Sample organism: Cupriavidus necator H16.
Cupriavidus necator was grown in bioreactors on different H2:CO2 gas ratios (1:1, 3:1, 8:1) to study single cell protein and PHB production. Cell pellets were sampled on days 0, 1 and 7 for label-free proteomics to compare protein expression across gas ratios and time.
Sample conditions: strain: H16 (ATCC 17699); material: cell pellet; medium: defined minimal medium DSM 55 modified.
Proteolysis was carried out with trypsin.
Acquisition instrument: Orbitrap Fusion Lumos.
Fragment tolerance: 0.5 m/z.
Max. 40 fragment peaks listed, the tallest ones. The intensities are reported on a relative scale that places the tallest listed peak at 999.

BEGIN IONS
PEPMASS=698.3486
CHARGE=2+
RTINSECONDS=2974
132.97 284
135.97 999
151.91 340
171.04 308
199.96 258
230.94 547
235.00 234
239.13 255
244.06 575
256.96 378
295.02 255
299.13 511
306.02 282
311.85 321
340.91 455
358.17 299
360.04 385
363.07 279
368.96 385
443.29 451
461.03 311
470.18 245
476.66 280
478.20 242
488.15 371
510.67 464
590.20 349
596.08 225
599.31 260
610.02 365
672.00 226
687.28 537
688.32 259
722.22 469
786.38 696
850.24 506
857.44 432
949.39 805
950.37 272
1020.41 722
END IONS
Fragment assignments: 132.97 is y1; 135.97 is Y immonium; 171.04 is b2; 299.13 is b3; 510.67 is b9²⁺; 610.02 is y5; 687.28 is b6; 688.32 is b6 13C; 786.38 is b7; 949.39 is b8; 950.37 is b8 13C; 1020.41 is b9
Ranked matches: {"VAQKPYVYAQDN": "99%"}
Molecular formula: C63H94N16O20
Precursor error: -0.3 ppm
Protein: DUF3460 family protein (H16_A2957, Q0K7I8)
Precursor neutral mass: 1394.683 Da